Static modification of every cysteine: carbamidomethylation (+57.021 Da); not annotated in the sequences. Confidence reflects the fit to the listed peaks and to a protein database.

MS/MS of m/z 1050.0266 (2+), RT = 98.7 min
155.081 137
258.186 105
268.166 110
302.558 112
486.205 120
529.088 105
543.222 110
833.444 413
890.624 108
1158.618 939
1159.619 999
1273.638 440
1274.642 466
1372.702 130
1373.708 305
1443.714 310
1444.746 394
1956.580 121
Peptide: GPLCDIAVDPIDGTSLTAAGR - high, 90%
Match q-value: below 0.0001
Residues the ladder does not order: G1-P2, C4-D5, I6-A7, P10-D12, G13-R21
Labelled peaks: b2 at 155.081, b3 at 268.166, int PLCD at 486.205, b5 at 543.222, y9 at 833.444, y12 at 1158.618, y12 13C at 1159.619, y13 at 1273.638, y13 13C at 1274.642, y14 at 1372.702

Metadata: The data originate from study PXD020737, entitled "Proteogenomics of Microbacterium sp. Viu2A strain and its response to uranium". Taxon: Microbacterium sp. Experimental condition: strain: Viu2A. The peptides come from proteins digested with trypsin. Which instrument? Q Exactive HF.